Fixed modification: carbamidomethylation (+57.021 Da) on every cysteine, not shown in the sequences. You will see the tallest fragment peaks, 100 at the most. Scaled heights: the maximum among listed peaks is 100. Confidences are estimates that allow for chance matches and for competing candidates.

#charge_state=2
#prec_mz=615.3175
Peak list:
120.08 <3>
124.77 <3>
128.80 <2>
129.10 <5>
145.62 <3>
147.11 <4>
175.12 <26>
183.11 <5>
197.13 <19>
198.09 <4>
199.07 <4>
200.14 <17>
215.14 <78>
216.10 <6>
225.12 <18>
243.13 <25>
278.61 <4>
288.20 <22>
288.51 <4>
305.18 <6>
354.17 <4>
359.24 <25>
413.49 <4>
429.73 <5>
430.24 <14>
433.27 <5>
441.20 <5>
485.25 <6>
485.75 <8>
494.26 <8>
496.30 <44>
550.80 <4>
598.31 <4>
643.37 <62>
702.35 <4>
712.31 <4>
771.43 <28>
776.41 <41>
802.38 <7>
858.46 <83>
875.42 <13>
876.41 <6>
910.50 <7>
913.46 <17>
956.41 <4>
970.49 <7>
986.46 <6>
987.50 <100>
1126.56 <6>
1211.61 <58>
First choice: ELESQFHALR
Match probability: 0.99
Alternative assignments: nothing close
Matched intensity: 67% | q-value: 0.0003 | Taxon: Trichoplusia ni | Measured neutral mass: 1228.620 Da | Stretches of unproven order: none
Peak annotations: 120.08: imm(F); 175.12: y1; 198.09: internal SQ-H2O; 215.14: a2; 216.10: internal SQ; 225.12: b2-H2O; 243.13: b2; 288.20: y2; 354.17: b3-H2O; 359.24: y3; 429.73: y7²⁺; 441.20: b4-H2O; 485.25: y8-H2O²⁺; 485.75: y8-NH3²⁺; 494.26: y8²⁺; 496.30: y4; 550.80: y9²⁺; 643.37: y5; 771.43: y6; 858.46: y7; 970.49: y8-NH3; 987.50: y8

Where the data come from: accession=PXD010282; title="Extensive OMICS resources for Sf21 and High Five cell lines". Species listed for the study: Spodoptera frugiperda and Trichoplusia ni. Experimental condition: strain: High Five; material: cells; extract: tryptic peptides, high pH reversed-phase prefractionated; method: MaxQuant Andromeda peak list, HCD FTMS. Proteolysis: trypsin. Processing: isotope clusters collapsed and converted to charge 1; other peaks left as measured.